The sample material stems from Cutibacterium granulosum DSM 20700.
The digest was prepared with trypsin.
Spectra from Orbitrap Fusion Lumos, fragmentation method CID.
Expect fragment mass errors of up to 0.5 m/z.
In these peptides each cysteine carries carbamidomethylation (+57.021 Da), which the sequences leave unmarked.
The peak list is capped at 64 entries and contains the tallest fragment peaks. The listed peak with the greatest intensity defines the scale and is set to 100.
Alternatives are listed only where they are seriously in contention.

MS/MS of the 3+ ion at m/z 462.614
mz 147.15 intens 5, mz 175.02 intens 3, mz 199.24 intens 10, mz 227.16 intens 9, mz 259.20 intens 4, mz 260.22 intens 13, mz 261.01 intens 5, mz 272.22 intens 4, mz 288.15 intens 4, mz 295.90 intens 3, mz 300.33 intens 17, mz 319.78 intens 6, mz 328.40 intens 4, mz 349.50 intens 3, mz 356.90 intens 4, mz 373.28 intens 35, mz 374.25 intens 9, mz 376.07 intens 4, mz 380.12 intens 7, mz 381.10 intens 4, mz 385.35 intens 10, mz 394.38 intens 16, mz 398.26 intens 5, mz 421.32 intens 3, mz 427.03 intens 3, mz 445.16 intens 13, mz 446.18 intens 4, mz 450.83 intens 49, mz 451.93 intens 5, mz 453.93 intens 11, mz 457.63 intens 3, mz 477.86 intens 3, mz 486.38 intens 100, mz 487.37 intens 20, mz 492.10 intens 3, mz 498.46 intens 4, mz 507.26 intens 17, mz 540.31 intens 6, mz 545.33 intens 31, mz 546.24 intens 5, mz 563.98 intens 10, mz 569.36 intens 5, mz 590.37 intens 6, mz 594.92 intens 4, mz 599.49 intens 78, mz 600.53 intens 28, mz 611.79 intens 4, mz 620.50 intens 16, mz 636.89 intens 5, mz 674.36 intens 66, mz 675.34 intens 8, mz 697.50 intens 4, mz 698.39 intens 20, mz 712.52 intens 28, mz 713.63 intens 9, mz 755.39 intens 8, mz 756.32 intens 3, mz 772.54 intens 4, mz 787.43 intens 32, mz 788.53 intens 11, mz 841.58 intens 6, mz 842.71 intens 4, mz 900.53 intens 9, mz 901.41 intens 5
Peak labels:
y1 +K	147.15
y2 +L	260.22
y3 +I	373.28
y4 +L	486.38
y5 +L	599.49
y5++	300.33
y6 +L	712.52
y6++	356.90
y7 +E	841.58
y7++	421.32
b5	545.33
b6 +E	674.36
b7 +L	787.43
b7++	394.38
b8 +L	900.53
b8++	450.83
b9++ +L	507.26
b10++ +I	563.98
b4-H2O	398.26
b7-H2O++	385.35
b11++ or y11-H2O++	620.50
y3 13C	374.25
y4 13C	487.37
b5 13C	546.24
y5 13C	600.53
b6 13C	675.34
y6 13C	713.63
b7 13C	788.53
y7 13C	842.71
b8 13C	901.41
Best hit: KGETEELLLILK (99%)
Chemical formula: C63H112N14O20 | Theoretical neutral mass: 1384.8177 Da | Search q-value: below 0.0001 | Observed mass: 1384.820 Da | Stretches of unproven order: K1-E5